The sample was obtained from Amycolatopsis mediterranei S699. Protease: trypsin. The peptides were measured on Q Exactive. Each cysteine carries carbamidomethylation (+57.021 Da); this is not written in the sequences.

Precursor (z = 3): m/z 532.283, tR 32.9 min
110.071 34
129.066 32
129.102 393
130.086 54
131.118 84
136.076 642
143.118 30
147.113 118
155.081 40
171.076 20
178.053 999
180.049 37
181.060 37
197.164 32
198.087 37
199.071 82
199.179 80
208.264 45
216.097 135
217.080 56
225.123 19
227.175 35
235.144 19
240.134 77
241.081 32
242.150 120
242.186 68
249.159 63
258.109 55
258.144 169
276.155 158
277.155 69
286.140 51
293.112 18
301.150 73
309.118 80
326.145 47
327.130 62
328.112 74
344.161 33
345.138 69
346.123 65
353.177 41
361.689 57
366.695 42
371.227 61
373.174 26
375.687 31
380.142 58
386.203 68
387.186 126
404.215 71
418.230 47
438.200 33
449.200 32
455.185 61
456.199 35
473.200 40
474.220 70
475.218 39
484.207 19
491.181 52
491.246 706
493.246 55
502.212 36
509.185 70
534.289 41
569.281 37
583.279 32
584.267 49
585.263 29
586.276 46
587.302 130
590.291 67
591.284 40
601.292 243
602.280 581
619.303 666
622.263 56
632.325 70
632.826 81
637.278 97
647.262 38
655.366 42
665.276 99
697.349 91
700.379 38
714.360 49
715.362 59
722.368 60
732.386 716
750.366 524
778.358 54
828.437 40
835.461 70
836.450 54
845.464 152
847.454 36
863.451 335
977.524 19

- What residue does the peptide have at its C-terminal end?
  Lysine [K].

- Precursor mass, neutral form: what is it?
  Computed: 1593.827 Da. Method: (m/z − 1.00728) × 3.

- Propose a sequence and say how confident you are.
  IKESEYLLQSQEK
Chance of being right: 99%
Next best: none in contention

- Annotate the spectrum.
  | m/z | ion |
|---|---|
| 129.102 | y1-18 |
| 130.086 | y1-17 |
| 136.076 | immonium Y |
| 147.113 | y1 |
| 198.087 | int QS-18 |
| 199.071 | int ES-18 |
| 199.179 | int LL-28 |
| 216.097 | int QS |
| 217.080 | int ES |
| 227.175 | int LL |
| 242.150 | int LQ |
| 242.186 | b2 |
| 249.159 | int YL-28 |
| 258.109 | int QE |
| 258.144 | y2-18 |
| 276.155 | y2 |
| 277.155 | int YL |
| 293.112 | int EY |
| 301.150 | y5-18^2 |
| 327.130 | int SQE-18 |
| 328.112 | int ESE-18 |
| 345.138 | int SQE |
| 346.123 | int ESE |
| 366.695 | y6^2 |
| 371.227 | b3 |
| 375.687 | b6^2 |
| 380.142 | int SEY |
| 386.203 | y3-18 |
| 387.186 | y3-17 |
| 404.215 | y3 |
| 473.200 | int QSQE |
| 474.220 | y4-17 |
| 491.246 | y4 |
| 509.185 | int ESEY |
| 587.302 | b5 |
| 601.292 | y5-18 |
| 602.280 | y5-17 |
| 619.303 | y5 |
| 715.362 | y6-17 |
| 722.368 | a6 |
| 732.386 | y6 |
| 750.366 | b6 |
| 828.437 | y7-17 |
| 835.461 | a7 |
| 845.464 | y7 |
| 863.451 | b7 |

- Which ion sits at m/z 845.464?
  The identity of the m/z 845.464 peak is y7: the last 7 residues (LLQSQEK), charge 1+.

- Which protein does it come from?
  Small ribosomal subunit protein uS4 (rpsD, A0A9R0NRC1), residues 41 to 53.